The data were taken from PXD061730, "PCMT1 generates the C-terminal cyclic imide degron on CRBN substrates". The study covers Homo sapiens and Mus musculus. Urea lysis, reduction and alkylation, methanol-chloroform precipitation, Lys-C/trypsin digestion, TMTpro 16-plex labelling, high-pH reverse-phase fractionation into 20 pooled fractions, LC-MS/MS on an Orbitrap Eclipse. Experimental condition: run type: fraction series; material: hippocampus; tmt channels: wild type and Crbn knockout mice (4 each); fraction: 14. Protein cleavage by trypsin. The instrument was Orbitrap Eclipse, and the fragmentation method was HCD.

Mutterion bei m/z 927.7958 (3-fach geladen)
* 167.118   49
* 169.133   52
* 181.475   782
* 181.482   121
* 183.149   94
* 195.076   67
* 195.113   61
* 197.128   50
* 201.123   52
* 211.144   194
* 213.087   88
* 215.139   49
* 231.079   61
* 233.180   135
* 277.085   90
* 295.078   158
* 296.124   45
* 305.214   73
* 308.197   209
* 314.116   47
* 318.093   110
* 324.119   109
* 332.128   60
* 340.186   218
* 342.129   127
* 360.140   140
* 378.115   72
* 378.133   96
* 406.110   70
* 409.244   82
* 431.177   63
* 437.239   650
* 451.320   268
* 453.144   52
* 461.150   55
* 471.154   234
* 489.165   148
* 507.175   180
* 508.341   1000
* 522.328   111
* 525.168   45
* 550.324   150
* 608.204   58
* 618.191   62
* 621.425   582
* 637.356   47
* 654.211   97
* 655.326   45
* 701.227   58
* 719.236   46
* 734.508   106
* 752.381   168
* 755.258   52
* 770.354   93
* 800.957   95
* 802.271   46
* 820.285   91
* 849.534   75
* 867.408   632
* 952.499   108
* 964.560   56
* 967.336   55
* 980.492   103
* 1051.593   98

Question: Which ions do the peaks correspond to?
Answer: 451.320 [y1] | 508.341 [y2] | 621.425 [y3] | 734.508 [y4] | 849.534 [y5] | 964.560 [y6] | 1051.593 [y7] | 800.957 [y12^2+] | 360.140 [b3] | 507.175 [b4] | 654.211 [b5] | 755.258 [b6] | 213.087 [b2-H2O] | 342.129 [b3-H2O] | 489.165 [b4-H2O] | 967.336 [b8-H2O] | 308.197 [internal-PPL] | 318.093 [internal-SDD] | 340.186 [internal-PLE] | 378.133 [internal-TEM[+15.9949]] | 431.177 [internal-LSDD] | 437.239 [internal-PPLE] | 525.168 [internal-TEM[+15.9949]M[+15.9949]] | 550.324 [internal-PPLEL] | 637.356 [internal-PPLELS] | 655.326 [internal-PLELSD] | 305.214 [cleaved tag]

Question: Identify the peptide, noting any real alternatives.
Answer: [+42.0106]-STEM[+15.9949]M[+15.9949]TTEPVPPLELSDDILGK[+304.2071]
Certainty: 0.99